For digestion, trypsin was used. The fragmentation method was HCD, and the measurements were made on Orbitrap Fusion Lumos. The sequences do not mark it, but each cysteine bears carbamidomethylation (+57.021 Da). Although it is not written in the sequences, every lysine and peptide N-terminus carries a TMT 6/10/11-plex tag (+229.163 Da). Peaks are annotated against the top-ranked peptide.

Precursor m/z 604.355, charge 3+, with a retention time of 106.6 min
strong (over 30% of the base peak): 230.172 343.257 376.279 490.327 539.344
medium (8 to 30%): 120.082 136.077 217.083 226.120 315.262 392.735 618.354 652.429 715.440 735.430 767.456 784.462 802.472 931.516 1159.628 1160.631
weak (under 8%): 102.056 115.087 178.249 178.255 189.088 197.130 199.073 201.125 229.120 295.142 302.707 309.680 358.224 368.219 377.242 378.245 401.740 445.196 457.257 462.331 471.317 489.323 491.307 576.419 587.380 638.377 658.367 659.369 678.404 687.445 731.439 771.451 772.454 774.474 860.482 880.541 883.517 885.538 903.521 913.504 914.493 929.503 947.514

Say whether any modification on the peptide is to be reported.
No.

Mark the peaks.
[(376.279, "y1"), (539.344, "y2"), (652.429, "y3"), (767.456, "y4"), (880.541, "y5"), (343.257, "b1"), (490.327, "b2"), (587.380, "b3"), (715.440, "b4"), (802.472, "b5"), (931.516, "b6"), (1159.628, "b8"), (784.462, "b5-18"), (913.504, "b6-18"), (914.493, "b6-17"), (315.262, "a1"), (462.331, "a2"), (687.445, "a4"), (774.474, "a5"), (903.521, "a6"), (189.088, "SE-28 internal"), (199.073, "SE-18 internal"), (201.125, "LD-28 internal"), (217.083, "SE internal"), (226.120, "PQ internal"), (229.120, "LD internal"), (445.196, "SELD internal"), (102.056, "E immonium"), (120.082, "F immonium"), (136.077, "Y immonium"), (230.172, "intact tag"), (1160.631, "b8 M+1")]

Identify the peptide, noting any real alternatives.
IFPQSELDLYK - 0.99

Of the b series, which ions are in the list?
b1, b2, b3, b4, b5, b6 and b8.

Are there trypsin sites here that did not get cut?
No, none.

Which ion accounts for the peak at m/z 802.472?
The signal at m/z 802.472 corresponds to b5, namely the first 5 residues (IFPQS), charge 1+.